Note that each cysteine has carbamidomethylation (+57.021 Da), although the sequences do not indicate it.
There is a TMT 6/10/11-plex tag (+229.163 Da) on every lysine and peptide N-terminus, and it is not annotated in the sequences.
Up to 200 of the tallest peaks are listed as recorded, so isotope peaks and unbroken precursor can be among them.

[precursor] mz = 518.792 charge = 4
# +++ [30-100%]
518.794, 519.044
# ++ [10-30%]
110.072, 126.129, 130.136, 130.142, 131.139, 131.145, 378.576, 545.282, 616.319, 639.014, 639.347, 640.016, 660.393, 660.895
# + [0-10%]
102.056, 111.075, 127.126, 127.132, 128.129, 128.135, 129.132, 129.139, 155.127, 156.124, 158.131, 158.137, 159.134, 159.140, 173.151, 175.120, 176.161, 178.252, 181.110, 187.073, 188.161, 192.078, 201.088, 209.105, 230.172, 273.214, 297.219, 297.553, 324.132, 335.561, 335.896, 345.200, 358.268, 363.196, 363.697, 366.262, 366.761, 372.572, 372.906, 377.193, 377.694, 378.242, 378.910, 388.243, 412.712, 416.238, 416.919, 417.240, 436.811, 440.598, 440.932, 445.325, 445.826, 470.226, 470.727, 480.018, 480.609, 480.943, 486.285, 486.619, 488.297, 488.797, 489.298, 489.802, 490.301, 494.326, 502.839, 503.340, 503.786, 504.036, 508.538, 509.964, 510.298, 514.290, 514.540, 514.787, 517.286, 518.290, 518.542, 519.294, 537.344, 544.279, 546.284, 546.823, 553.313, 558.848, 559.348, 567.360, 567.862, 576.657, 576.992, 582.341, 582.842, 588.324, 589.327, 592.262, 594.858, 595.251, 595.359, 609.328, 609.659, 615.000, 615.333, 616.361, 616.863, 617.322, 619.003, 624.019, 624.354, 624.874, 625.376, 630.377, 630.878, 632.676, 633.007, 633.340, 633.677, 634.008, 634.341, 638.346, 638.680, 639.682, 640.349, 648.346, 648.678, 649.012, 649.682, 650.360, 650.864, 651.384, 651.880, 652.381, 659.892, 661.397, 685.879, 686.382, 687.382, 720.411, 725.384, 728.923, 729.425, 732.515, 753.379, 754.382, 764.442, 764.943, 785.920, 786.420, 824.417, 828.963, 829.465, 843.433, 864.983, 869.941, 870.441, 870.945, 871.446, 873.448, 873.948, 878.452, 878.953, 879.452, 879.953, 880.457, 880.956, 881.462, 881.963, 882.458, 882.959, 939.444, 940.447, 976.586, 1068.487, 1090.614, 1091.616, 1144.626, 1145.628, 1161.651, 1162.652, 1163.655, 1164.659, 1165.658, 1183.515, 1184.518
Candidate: DAEAHADEDKKR [99%]
Chemical formula: C79[13C]12H149N22[15N]3O29
Theoretical neutral mass: 2071.1267 Da
Matched intensity: 59%
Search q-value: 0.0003
Source protein: Chaperone protein DnaK (dnaK, B8FUN4)
Observed mass: 2071.139 Da
Order taken from the database: none
Peak annotations:
ion	m/z
y1	175.120
y3²⁺	445.325
y3³⁺	297.219
y4²⁺	502.839
y4³⁺	335.561
y5²⁺	567.360
y5³⁺	378.576
y6²⁺	624.874
y6³⁺	416.919
y7²⁺	660.393
y7³⁺	440.598
y8²⁺	728.923
y8³⁺	486.285
y9²⁺	764.442
y9³⁺	509.964
y10²⁺	828.963
y11³⁺	576.657
b1	345.200
b2	416.238
b3	545.282
b4	616.319
b5	753.379
b5²⁺	377.193
b6	824.417
b6²⁺	412.712
b7	939.444
b7²⁺	470.226
b8	1068.487
b9	1183.515
b9²⁺	592.262
y3-NH3²⁺	436.811
y4-NH3²⁺	494.326
y5-NH3²⁺	558.848
y6-NH3²⁺	616.361
y7-H2O²⁺	651.384
y7-NH3²⁺	651.880
y8-NH3²⁺	720.411
a2	388.243
a4	588.324
a5	725.384
precursor-H2O⁴⁺	514.290
precursor-NH3⁴⁺	514.540
precursor⁴⁺	518.794
int. AH-CO	181.110
int. AD	187.073
int. AE	201.088
int. AH	209.105
int. HAD	324.132
imm(E)	102.056
imm(H)	110.072
cleaved tag	230.172
reporter	126.129
reporter	127.126
reporter	127.132
reporter	128.129
reporter	128.135
reporter	129.132
reporter	129.139
reporter	130.136
reporter	130.142
reporter	131.139
reporter	131.145
imm(H) 13C	111.075
y3³⁺ 13C	297.553
y4³⁺ 13C	335.896
b5²⁺ 13C	377.694
y5³⁺ 13C	378.910
b2 13C	417.240
y7³⁺ 13C	440.932
y3²⁺ 13C	445.826
b7²⁺ 13C	470.727
y8³⁺ 13C	486.619
y4²⁺ 13C	503.340
y9³⁺ 13C	510.298
precursor-NH3⁴⁺ 13C	514.787
b3 13C	546.284
y5-NH3²⁺ 13C	559.348
y5²⁺ 13C	567.862
y11³⁺ 13C	576.992
a4 13C	589.327
y6-NH3²⁺ 13C	616.863
b4 13C	617.322
y6²⁺ 13C	625.376
y7-NH3²⁺ 13C	652.381
y7²⁺ 13C	660.895
y7²⁺ 13C2	661.397
y8²⁺ 13C	729.425
b5 13C	754.382
y9²⁺ 13C	764.943
y10²⁺ 13C	829.465
b7 13C	940.447
b9 13C	1184.518

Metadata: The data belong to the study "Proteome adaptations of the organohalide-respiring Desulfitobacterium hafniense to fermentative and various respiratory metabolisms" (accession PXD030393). This one is from Desulfitobacterium hafniense DCB-2. Sample details: strain: DCB-2; material: cells; extract: OFF-Gel peptide fraction; fraction: 03. Proteolytic enzyme: trypsin. Spectra from Orbitrap Fusion Lumos, fragmentation method HCD.